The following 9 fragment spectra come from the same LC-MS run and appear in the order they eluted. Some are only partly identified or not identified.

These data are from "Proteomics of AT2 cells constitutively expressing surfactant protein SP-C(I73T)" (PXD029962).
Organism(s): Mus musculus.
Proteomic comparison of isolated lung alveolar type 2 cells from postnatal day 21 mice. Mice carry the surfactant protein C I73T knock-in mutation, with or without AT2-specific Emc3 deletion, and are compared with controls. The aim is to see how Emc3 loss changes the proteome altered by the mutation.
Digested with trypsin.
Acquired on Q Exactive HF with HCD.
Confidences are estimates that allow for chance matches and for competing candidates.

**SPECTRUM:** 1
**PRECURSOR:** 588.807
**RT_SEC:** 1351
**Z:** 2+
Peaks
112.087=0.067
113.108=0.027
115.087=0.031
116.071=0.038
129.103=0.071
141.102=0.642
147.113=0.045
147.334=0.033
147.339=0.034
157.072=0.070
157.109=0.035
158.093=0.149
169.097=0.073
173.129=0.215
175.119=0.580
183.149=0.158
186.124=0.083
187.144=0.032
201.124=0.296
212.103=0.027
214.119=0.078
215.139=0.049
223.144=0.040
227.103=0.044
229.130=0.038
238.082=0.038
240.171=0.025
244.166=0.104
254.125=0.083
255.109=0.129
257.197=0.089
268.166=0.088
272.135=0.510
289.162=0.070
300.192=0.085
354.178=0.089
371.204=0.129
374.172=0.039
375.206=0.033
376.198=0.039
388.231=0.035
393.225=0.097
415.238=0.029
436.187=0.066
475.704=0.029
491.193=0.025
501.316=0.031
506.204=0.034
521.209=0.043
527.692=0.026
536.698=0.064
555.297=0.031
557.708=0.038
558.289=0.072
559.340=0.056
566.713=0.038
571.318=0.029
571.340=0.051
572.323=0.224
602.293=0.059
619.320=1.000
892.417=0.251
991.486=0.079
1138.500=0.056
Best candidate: K(+57.02)VSADPEFAR - 0.65; alternatively (+57.02)-KVSADPEFAR - 0.25
The fragments leave the site open.
Marked peaks for the first candidate: 175.119 = y1; 393.225 = y3; 619.320 = y5; 892.417 = y8; 991.486 = y9; 558.289 = b5; 157.109 = y1-H2O; 158.093 = y1-NH3; 229.130 = y2-NH3; 376.198 = y3-NH3; 602.293 = y5-NH3; 268.166 = b2-NH3; 257.197 = a2; 374.172 = PEF internal; 112.087 = imm R-NH3

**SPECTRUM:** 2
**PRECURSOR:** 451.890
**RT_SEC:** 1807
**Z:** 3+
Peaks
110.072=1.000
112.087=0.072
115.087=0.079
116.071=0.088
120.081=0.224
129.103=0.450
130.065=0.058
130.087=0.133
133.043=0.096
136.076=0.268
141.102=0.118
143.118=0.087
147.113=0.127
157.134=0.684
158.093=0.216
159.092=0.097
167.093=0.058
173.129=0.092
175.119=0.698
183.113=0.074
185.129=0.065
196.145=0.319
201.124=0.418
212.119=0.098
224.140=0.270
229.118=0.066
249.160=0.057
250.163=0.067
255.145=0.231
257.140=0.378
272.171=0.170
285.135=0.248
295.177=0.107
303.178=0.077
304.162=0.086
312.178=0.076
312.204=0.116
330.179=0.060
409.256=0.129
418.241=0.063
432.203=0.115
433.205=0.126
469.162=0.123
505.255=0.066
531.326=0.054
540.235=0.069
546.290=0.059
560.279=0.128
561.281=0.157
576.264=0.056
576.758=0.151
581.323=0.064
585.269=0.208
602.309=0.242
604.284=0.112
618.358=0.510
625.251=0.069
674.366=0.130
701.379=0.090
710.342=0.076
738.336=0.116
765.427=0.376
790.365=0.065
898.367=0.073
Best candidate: AIC(+57.02)NH(+57.02)VGLC(+57.02)PR - 0.75
Marked peaks: 175.119 = y1; 272.171 = y2; 432.203 = y3; 602.309 = y5; 701.379 = y6; 505.255 = y8 2+; 585.269 = y9 2+; 185.129 = b2; 158.093 = y1-NH3; 255.145 = y2-NH3; 576.758 = y9-NH3 2+; 157.134 = a2; 469.162 = C(+57.02)NH(+57.02) internal; 110.072 = imm H; 112.087 = imm R-NH3; 133.043 = imm C(cam)

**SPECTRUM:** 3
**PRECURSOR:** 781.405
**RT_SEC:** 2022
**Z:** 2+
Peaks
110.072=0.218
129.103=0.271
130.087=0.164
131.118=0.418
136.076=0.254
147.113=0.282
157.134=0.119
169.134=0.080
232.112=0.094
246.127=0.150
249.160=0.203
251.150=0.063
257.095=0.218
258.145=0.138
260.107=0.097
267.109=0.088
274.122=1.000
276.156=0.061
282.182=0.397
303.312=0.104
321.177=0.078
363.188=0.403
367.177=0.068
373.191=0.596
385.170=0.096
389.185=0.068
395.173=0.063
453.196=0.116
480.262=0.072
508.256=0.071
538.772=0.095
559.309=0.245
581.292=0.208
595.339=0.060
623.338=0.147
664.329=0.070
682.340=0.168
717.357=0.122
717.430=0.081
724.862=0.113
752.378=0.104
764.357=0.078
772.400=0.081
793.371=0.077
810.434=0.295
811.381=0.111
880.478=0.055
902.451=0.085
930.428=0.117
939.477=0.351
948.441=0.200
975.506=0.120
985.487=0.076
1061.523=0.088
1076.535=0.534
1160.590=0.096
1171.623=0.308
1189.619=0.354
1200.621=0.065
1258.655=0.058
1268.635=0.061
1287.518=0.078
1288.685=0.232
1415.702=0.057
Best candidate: LC(+57.02)VLHEKTPVSEK with a sodium ion in place of a proton (+21.982 Da); the site is not settled - 0.90
Marked peaks: 147.113 = y1; 385.170 = y3; 581.292 = y5; 682.340 = y6; 810.434 = y7; 939.477 = y8; 1076.535 = y9; 538.772 = y9 2+; 1189.619 = y10; 1288.685 = y11; 724.862 = y12 2+; 274.122 = b2; 373.191 = b3; 623.338 = b5; 752.378 = b6; 880.478 = b7; 1415.702 = b12; 129.103 = y1-H2O; 130.087 = y1-NH3; 664.329 = y6-H2O; 246.127 = a2; 595.339 = a5; 772.400 = p-H2O 2+; 232.112 = C(+57.02)V-CO internal; 251.150 = LH internal; 258.145 = EK internal; 260.107 = C(+57.02)V internal; 267.109 = HE internal; 110.072 = imm H

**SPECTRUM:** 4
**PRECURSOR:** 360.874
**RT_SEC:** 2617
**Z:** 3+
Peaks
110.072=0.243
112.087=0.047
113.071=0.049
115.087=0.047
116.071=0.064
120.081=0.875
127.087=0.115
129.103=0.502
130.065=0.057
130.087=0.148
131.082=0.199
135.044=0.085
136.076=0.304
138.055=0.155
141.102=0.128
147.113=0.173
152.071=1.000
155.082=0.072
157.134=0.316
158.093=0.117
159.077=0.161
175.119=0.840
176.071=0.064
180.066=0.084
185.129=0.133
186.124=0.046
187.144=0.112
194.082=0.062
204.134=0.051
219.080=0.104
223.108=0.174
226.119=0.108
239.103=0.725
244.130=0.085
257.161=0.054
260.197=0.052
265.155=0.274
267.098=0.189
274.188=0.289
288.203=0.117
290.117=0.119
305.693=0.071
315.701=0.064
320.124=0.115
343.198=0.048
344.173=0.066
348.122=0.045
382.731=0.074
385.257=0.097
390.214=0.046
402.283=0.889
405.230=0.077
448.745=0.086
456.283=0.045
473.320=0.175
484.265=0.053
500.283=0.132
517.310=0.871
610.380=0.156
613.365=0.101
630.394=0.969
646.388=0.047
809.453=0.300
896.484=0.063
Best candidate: LAHEIE(+57.02)ALK - 0.65; alternatively LAH(+57.02)EIEALK - 0.05
The fragments leave the site open.
Marked peaks for the first candidate: 147.113 = y1; 260.197 = y2; 896.484 = y7; 448.745 = y7 2+; 484.265 = y8 2+; 185.129 = b2; 226.119 = b4 2+; 129.103 = y1-H2O; 130.087 = y1-NH3; 157.134 = a2; 110.072 = imm H

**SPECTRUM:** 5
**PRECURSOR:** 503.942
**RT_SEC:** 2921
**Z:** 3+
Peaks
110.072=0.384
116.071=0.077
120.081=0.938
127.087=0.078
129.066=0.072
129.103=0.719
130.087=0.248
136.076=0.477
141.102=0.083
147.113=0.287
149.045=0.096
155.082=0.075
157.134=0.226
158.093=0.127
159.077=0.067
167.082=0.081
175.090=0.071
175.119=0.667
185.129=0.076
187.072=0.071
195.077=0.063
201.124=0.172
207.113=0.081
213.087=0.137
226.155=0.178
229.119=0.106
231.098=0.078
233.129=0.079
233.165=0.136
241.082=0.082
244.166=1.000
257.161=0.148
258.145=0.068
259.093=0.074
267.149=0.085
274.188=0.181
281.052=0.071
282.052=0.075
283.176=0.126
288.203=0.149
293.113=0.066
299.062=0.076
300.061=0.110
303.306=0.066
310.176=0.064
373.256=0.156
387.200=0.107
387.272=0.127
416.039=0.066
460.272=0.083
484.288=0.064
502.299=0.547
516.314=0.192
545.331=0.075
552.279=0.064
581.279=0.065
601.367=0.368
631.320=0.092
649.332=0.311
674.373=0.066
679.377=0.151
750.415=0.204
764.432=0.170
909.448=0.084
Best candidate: KPPPD(+57.02)GPYVEVVR - 0.30; alternatively (+57.02)-KPPPDGPYVEVVR - 0.05; alternatively K(+57.02)PPPDGPYVEVVR - 0.05
The fragments leave the site open.
Marked peaks for the first candidate: 175.119 = y1; 274.188 = y2; 373.256 = y3; 502.299 = y4; 601.367 = y5; 764.432 = y6; 226.155 = b2; 649.332 = b6; 909.448 = b8; 158.093 = y1-NH3; 257.161 = y2-NH3; 484.288 = y4-H2O; 631.320 = b6-H2O; 136.076 = imm Y

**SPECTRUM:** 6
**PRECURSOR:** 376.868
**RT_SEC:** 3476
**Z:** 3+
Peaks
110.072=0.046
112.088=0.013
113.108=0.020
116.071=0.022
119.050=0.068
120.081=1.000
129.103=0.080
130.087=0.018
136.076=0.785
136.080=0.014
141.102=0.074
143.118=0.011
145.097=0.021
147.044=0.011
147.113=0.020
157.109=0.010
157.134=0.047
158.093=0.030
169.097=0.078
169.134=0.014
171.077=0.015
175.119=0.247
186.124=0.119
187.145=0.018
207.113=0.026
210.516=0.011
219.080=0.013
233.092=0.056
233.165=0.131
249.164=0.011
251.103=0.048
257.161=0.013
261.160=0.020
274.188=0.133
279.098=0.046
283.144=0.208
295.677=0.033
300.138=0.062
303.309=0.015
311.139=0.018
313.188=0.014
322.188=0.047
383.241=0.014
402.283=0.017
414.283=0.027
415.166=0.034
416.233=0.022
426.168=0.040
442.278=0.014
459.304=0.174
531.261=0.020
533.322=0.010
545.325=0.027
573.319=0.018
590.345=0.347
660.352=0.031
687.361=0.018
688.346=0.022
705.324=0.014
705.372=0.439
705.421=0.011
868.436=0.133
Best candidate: IFYDMK(+57.02)VR - 0.75
Marked peaks: 175.119 = y1; 274.188 = y2; 459.304 = y3; 590.345 = y4; 295.677 = y4 2+; 705.372 = y5; 868.436 = y6; 261.160 = b2; 157.109 = y1-H2O; 158.093 = y1-NH3; 257.161 = y2-NH3; 442.278 = y3-NH3; 573.319 = y4-NH3; 687.361 = y5-H2O; 688.346 = y5-NH3; 233.165 = a2; 251.103 = YD-CO internal; 279.098 = YD internal; 283.144 = FY-CO internal; 311.139 = FY internal; 416.233 = MK(+57.02)V internal; 426.168 = FYD internal; 531.261 = DMK(+57.02)V internal; 112.088 = imm R-NH3; 120.081 = imm F; 136.076 = imm Y

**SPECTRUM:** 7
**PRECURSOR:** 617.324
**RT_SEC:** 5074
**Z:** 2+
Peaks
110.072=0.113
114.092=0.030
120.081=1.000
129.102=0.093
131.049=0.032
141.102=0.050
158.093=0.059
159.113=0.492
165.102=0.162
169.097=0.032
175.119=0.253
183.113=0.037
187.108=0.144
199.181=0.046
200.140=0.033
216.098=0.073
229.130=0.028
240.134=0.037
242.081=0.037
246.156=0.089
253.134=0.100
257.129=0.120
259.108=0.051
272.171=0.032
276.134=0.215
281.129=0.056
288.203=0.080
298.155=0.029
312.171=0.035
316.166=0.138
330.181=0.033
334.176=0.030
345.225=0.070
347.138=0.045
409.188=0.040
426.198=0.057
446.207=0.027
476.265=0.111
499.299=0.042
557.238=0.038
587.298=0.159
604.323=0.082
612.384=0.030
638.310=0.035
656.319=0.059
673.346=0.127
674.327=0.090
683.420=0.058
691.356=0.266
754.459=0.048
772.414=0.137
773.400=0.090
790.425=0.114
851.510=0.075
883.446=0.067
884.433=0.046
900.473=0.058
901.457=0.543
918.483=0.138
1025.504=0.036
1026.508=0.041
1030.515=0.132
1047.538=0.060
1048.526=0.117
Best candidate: no peptide assigned

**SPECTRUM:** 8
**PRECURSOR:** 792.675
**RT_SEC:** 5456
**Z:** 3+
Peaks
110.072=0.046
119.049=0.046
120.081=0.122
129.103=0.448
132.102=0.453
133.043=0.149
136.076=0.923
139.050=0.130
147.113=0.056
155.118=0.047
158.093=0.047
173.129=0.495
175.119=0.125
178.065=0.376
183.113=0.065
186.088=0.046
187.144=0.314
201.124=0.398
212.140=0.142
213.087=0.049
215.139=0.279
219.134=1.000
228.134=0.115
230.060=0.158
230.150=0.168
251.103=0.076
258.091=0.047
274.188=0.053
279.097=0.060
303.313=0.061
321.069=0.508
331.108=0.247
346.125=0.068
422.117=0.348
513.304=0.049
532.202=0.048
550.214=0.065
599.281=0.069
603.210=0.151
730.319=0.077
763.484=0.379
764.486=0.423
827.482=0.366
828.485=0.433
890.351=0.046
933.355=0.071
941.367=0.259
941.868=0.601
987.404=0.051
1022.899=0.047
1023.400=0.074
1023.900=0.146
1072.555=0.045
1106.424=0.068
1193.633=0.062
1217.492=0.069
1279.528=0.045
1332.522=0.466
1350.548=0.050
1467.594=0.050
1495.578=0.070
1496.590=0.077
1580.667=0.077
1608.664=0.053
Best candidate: C(+57.02)C(+57.02)TKPESERMPC(+57.02)TEDYLSL - 0.90
Marked peaks: 132.102 = y1; 219.134 = y2; 321.069 = b2; 422.117 = b3; 550.214 = b4; 1279.528 = b10; 941.367 = b15 2+; 1022.899 = b16 2+; 201.124 = y2-H2O; 532.202 = b4-H2O; 133.043 = a1; 346.125 = ESE internal; 599.281 = PESER internal; 603.210 = PC(+57.02)TED internal; 730.319 = PESERM internal; 136.076 = imm Y; 1023.400 = b16 2+ isotope; 1023.900 = b16 2+ 2nd isotope

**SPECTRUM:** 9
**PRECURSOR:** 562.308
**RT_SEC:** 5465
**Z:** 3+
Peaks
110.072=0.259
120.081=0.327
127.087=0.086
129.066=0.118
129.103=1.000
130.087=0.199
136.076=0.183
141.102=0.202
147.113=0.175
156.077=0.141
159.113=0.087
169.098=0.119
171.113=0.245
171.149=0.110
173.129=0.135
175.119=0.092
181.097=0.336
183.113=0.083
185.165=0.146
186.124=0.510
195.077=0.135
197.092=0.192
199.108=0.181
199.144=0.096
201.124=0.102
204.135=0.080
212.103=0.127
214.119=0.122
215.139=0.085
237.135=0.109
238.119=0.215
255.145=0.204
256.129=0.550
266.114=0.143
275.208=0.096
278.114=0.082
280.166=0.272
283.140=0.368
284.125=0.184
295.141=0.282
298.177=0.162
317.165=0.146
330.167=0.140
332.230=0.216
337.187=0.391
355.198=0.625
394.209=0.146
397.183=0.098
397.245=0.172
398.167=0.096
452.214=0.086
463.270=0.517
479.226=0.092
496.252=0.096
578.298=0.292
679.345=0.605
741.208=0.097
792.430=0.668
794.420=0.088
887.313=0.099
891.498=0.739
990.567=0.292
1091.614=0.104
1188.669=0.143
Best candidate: VNSVN(-17.03)PTVVLTDMGKK - 0.50; alternatively VN(-17.03)SVNPTVVLTDMGKK - 0.20
The fragments leave the site open.
Marked peaks for the first candidate: 147.113 = y1; 275.208 = y2; 332.230 = y3; 463.270 = y4; 578.298 = y5; 679.345 = y6; 792.430 = y7; 891.498 = y8; 990.567 = y9; 1091.614 = y10; 1188.669 = y11; 214.119 = b2; 129.103 = y1-H2O; 130.087 = y1-NH3; 197.092 = b2-NH3; 283.140 = b3-H2O; 284.125 = b3-NH3; 479.226 = b5-H2O; 186.124 = a2; 280.166 = PTV-H2O internal; 298.177 = PTV internal; 317.165 = MGK internal; 330.167 = LTD internal; 397.245 = PTVV internal; 398.167 = NSVN(-17.03) internal